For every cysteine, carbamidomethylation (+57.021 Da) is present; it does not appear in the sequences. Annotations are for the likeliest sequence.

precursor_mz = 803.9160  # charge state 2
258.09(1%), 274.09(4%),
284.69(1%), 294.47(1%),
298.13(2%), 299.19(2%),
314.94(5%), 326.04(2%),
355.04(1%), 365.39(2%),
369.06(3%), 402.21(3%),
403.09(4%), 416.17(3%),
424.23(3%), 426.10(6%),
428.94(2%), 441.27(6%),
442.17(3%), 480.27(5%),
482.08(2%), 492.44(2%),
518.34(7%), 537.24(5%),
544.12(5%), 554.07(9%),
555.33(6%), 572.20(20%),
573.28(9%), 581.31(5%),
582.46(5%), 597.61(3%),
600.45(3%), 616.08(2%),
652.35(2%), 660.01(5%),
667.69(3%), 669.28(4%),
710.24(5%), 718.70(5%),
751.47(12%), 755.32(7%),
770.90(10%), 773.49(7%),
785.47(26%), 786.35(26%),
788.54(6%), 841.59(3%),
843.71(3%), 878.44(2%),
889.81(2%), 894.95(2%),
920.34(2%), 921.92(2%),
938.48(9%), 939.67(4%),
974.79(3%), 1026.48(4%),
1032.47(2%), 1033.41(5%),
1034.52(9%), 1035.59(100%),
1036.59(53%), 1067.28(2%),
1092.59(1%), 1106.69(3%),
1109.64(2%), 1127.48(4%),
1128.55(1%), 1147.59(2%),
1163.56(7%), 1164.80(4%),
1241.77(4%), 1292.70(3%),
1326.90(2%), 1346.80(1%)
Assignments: {"480.27": "y4", "581.31": "y5 +T", "938.48": "y8 +PPY", "1035.59": "y9 +P", "518.34": "y9^2+", "1163.56": "y10 +Q", "258.09": "b3 +GLS", "572.20": "b5 +WQ", "669.28": "b6 +P", "1026.48": "b9 +PPY", "1127.48": "b10 +T", "555.33": "b5-17", "652.35": "b6-17", "416.17": "a4", "573.28": "b5 iso1", "939.67": "y8 iso1", "1036.59": "y9 iso1", "1128.55": "b10 iso1"}
Call: GLSWQPPPYTPTPR[+10.0083]
Estimated confidence: almost certain
Modifications: a heavy SILAC label on R14
Molecular formula: C69[13C]6H109N15[15N]4O20
Theoretical neutral mass: 1605.8179 Da
Explained intensity: 49%
Taxon: Homo sapiens
Precursor neutral mass: 1605.817 Da

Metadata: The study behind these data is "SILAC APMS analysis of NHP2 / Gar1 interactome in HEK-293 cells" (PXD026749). The sample originates from Homo sapiens. The protein sample was treated with trypsin for digestion. MS used: LTQ Orbitrap Elite. The fragment scans are low resolution (about ±0.5 m/z).